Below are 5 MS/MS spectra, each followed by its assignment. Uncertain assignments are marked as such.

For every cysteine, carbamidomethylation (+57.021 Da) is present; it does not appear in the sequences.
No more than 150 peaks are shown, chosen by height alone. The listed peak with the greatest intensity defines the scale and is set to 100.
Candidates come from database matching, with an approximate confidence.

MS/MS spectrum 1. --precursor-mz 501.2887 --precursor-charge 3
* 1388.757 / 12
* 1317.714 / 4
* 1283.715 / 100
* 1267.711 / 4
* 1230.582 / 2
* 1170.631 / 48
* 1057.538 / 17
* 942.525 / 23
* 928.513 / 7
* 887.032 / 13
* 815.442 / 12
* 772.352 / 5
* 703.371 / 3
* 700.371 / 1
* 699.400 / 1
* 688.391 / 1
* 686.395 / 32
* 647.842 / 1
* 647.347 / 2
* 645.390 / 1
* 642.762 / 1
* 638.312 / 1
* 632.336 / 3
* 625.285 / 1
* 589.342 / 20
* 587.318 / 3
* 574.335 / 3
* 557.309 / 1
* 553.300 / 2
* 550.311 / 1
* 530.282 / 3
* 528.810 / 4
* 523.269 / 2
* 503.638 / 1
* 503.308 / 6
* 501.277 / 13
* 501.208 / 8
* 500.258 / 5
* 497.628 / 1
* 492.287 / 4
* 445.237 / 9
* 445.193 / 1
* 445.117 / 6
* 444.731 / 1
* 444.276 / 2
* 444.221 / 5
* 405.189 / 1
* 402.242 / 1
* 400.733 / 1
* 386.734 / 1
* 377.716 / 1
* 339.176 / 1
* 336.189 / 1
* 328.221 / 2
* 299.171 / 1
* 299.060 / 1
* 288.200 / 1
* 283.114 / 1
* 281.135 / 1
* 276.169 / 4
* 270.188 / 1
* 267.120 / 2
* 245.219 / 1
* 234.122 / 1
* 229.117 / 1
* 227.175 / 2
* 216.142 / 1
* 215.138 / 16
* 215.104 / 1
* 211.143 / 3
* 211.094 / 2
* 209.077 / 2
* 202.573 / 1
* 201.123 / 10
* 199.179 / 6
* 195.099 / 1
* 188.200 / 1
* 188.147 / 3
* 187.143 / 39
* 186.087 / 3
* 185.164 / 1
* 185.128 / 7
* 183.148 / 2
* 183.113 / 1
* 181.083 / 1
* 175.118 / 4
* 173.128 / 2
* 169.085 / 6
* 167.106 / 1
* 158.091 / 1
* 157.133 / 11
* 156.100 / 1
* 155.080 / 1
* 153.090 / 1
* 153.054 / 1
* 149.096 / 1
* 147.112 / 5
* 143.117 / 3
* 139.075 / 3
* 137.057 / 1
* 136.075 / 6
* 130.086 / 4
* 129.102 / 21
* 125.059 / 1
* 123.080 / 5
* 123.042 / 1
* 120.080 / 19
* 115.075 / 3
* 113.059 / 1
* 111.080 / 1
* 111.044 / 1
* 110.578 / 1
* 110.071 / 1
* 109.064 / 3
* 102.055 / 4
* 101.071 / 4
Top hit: IANFKIEPPGLFR (98%)
Ion assignments: immonium E at 102.055 | immonium F at 120.080 | a2 at 157.133 | y1-NH3 at 158.091 | y1 at 175.118 | b2 at 185.128 | b3 at 299.171 | y4 at 492.287 | y9++ at 528.810 | b5-NH3 at 557.309 | b5 at 574.335 | y5 at 589.342 | y6 at 686.395 | y7 at 815.442 | y8 at 928.513 | y11 at 1317.714 | y12 at 1388.757

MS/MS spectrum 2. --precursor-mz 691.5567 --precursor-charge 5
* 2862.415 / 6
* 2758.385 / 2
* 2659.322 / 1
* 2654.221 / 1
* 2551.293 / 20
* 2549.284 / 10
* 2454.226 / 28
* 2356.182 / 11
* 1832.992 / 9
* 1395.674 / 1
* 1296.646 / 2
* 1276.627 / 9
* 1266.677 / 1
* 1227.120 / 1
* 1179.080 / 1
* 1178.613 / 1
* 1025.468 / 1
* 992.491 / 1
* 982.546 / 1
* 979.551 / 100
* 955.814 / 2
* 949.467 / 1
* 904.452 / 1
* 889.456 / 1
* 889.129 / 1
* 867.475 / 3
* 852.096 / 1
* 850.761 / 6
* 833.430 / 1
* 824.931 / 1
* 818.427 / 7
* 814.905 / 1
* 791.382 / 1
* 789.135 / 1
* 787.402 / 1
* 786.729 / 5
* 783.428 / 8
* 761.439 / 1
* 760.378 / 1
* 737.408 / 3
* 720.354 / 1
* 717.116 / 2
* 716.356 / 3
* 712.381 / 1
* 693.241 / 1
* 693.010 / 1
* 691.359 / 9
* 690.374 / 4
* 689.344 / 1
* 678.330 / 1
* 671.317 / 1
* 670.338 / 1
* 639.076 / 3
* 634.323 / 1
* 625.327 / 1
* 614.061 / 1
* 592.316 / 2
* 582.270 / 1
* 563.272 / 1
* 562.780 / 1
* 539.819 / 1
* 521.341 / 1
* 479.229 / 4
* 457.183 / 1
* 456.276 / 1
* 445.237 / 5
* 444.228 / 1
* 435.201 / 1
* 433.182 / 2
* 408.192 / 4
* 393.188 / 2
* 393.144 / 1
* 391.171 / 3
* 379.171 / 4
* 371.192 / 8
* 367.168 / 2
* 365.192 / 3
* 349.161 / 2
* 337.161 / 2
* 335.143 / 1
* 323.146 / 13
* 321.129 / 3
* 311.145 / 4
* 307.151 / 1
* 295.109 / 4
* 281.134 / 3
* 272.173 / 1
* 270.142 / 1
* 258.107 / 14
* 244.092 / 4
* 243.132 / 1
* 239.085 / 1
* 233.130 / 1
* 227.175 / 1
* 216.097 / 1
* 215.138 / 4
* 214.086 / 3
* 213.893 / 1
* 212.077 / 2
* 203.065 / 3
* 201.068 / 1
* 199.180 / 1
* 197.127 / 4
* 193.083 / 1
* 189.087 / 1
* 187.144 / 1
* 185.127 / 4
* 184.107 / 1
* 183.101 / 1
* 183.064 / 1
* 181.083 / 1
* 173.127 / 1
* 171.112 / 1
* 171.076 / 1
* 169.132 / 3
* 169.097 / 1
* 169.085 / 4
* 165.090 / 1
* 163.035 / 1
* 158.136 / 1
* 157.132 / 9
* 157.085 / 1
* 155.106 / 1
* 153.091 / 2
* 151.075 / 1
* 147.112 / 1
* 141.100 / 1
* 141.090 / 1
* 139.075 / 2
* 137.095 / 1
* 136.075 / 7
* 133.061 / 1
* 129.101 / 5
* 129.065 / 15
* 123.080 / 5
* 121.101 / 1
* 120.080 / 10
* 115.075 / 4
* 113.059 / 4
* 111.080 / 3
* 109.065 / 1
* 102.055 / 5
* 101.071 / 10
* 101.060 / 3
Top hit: AIFM[Oxidation]IPTNPPPTFRKPELWSDDFTDFVKK (90%)
Ion assignments: immonium E at 102.055 | immonium F at 120.080 | y1-H2O at 129.101 | y1 at 147.112 | a2 at 157.132 | a2 isotope at 158.136 | b2 at 185.127 | b4 at 479.229 | y4 at 521.341 | b5 at 592.316 | y6 at 737.408 | y20+++ at 818.427 | y21+++ at 850.761 | y7-NH3 at 867.475 | b8 at 904.452 | y25+++ at 992.491 | y19++ at 1178.613 | y20++ at 1227.120 | b22-H2O++ at 1276.627 | b12 at 1296.646 | y19 at 2356.182 | y24 at 2862.415

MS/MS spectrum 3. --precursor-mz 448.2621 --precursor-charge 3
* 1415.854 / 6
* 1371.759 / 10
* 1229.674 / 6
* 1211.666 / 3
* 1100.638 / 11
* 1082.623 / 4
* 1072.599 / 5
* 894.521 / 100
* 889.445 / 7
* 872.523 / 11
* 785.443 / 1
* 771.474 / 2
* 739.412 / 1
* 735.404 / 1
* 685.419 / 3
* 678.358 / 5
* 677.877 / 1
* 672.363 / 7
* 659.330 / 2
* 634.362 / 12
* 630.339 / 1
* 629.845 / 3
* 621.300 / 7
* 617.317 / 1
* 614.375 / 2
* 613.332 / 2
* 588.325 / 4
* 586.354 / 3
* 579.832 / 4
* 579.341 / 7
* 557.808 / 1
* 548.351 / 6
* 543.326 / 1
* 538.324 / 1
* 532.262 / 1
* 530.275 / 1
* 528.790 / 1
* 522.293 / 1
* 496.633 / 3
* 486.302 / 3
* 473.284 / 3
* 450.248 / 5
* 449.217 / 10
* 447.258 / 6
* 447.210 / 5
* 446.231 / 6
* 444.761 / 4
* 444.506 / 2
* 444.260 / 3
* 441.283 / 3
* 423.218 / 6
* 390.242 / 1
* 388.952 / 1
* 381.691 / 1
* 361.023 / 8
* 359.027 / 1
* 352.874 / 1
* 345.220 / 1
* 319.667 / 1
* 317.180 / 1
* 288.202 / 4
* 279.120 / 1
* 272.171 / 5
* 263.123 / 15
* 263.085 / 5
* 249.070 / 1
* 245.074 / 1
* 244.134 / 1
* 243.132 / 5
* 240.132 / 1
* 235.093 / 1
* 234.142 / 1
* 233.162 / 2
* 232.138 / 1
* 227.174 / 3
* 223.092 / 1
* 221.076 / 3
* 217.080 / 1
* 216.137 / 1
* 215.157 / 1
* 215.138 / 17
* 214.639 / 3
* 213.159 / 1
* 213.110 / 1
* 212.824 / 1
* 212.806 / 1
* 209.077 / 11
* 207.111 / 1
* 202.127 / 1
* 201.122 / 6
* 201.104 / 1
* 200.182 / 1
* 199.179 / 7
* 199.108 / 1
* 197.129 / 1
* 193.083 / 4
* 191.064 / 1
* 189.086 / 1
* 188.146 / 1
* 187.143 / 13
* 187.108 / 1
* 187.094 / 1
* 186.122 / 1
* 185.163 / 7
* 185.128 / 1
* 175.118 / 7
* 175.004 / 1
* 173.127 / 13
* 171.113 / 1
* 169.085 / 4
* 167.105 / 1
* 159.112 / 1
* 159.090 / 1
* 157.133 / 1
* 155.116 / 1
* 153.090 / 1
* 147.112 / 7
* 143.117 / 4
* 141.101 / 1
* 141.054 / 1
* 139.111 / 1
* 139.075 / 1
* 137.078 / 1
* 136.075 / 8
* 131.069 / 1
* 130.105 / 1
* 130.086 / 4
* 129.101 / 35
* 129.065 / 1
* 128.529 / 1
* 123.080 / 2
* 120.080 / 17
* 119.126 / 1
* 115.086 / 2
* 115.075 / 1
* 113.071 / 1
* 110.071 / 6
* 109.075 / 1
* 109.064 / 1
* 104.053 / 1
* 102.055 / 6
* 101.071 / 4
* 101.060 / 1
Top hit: LEEVTGKLQVAR (90%)
Ion assignments: immonium Q at 101.071 | immonium E at 102.055 | y1 at 175.118 | a2 at 215.138 | b2 at 243.132 | b2 isotope at 244.134 | y3 at 345.220 | y4 at 473.284 | y9++ at 486.302 | y5 at 586.354 | y7 at 771.474 | y8 at 872.523 | y10-H2O at 1082.623 | y10 at 1100.638 | y11-H2O at 1211.666 | y11 at 1229.674

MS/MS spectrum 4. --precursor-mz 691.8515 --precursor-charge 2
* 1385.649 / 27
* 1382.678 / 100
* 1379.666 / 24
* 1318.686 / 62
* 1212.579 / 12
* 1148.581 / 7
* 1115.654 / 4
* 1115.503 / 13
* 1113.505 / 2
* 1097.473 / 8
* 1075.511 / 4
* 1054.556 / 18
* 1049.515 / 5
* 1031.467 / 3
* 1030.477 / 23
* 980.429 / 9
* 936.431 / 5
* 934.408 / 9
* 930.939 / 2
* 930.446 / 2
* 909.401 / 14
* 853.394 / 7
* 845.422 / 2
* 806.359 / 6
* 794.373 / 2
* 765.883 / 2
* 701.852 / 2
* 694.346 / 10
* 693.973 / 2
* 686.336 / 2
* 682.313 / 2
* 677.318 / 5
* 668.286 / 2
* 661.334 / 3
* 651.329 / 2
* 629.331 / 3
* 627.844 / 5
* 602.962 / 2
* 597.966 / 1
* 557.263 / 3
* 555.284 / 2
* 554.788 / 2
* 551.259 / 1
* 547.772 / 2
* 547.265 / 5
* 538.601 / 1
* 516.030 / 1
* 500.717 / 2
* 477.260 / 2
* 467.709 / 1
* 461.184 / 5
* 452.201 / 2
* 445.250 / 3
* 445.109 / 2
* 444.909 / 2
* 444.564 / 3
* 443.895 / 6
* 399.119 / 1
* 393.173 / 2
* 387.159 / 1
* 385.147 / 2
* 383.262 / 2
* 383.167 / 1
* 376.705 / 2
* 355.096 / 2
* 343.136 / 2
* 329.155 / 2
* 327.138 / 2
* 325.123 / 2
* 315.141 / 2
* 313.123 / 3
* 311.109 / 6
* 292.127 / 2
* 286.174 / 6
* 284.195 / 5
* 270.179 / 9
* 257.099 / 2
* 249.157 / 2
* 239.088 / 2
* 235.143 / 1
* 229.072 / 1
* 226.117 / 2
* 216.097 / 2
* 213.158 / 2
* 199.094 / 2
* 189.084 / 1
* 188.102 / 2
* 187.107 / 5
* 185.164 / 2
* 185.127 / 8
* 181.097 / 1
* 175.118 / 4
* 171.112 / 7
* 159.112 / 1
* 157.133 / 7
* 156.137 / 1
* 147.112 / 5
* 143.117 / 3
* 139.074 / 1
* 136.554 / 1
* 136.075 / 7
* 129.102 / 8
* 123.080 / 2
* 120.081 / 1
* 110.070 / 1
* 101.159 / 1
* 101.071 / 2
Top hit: AVVLM[Oxidation]GKNTM[Oxidation]MR (50%); or AVVLM[Oxidation]GKNTMM[Oxidation]R (40%)
Same sequence; the site is what is uncertain.
Ion assignments for the leading candidate: a2 at 143.117 | b2 at 171.112 | y1 at 175.118 | b3 at 270.179 | b4 at 383.262 | y8++ at 500.717 | y9++ at 557.263 | y5 at 668.286 | y7 at 853.394 | y8-CH4SO at 936.431 | y9-CH4SO at 1049.515 | y9 at 1113.505 | y10-CH4SO at 1148.581 | y10 at 1212.579 | prec at 1382.678

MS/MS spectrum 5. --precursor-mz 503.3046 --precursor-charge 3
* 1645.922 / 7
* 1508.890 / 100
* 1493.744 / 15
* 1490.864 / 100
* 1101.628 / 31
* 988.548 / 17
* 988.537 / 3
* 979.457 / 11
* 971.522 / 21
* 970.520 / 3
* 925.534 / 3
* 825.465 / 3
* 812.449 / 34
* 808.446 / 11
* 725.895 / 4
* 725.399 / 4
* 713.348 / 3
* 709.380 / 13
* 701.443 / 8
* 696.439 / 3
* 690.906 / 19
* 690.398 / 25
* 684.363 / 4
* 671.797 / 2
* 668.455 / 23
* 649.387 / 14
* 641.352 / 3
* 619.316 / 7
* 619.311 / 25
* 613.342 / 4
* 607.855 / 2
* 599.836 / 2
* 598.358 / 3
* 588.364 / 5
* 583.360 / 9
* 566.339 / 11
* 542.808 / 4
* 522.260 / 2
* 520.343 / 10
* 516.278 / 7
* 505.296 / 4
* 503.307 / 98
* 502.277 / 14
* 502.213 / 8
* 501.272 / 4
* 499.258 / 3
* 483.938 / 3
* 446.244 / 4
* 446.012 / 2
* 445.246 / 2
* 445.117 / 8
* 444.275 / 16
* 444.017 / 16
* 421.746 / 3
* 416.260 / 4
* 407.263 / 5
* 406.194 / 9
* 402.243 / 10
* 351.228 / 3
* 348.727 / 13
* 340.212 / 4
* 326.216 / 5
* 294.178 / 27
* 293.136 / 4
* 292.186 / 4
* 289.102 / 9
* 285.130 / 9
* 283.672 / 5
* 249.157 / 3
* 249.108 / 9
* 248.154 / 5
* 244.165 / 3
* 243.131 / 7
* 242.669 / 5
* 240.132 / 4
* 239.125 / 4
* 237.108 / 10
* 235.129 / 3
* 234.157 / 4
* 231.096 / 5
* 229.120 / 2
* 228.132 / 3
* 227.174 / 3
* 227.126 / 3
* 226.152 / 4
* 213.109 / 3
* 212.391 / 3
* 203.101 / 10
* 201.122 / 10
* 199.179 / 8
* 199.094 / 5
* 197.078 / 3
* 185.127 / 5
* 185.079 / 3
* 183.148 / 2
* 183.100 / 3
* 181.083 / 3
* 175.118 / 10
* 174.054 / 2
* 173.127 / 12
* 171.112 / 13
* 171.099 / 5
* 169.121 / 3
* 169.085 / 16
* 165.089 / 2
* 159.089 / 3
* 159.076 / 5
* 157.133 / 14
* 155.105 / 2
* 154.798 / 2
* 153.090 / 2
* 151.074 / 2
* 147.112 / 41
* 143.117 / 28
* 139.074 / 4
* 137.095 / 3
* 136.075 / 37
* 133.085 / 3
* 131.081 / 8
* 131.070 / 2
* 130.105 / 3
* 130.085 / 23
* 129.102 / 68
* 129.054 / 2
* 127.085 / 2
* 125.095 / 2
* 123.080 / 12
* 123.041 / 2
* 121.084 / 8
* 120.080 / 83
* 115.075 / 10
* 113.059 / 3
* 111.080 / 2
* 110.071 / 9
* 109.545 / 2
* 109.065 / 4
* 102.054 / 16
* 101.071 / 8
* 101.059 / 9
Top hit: KNRIAIYELLFK (99%)
Ion assignments: immonium E at 102.054 | immonium F at 120.080 | immonium F isotope at 121.084 | y1-H2O at 129.102 | y1-NH3 at 130.085 | y1-H2O isotope at 130.105 | immonium Y at 136.075 | y1 at 147.112 | b4-NH3++ at 248.154 | b5-NH3++ at 283.672 | b5++ at 292.186 | y2 at 294.178 | b6-NH3++ at 340.212 | b6++ at 348.727 | internal IYE at 406.194 | y3 at 407.263 | b7-NH3++ at 421.746 | y4 at 520.343 | b9-NH3++ at 542.808 | b5-NH3 at 566.339 | b5 at 583.360 | b10++ at 607.855 | y5 at 649.387 | a6 at 668.455 | y11++ at 690.398 | y11++ isotope at 690.906 | b6 at 696.439 | y6 at 812.449 | y7 at 925.534 | b8-NH3 at 971.522 | b8 at 988.548 | b9 at 1101.628

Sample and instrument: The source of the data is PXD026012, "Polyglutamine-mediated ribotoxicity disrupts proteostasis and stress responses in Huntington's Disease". The study covers Homo sapiens and Mus musculus. The proteins were cleaved with trypsin. Fragment peaks have been charge-reduced to 1+ wherever their charge could be determined.